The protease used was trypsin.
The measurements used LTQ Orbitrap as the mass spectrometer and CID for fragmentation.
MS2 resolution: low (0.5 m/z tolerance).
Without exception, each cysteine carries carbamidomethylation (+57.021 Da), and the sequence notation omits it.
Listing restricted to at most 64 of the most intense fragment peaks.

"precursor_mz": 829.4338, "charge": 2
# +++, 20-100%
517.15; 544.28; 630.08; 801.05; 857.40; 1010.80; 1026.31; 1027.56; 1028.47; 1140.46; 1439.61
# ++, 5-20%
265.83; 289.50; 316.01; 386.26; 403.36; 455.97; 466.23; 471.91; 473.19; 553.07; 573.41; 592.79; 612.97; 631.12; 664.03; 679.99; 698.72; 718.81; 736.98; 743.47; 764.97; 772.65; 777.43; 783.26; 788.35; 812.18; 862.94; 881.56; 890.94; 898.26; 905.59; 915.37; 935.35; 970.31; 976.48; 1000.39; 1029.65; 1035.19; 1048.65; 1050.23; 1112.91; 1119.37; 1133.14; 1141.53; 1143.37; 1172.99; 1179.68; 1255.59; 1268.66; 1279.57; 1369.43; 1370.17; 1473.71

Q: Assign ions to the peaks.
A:
403.36: y3
517.15: y4
630.08: y5
743.47: y6
857.40: y7
970.31: y8
1027.56: y9
1140.46: y10
915.37: b9
1255.59: b12
783.26: b8-H2O
898.26: b9-NH3
1000.39: a10

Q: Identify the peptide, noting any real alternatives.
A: SSDDILGLNILNNNR [firm, 99%]

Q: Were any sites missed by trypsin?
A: Missed cleavages: none.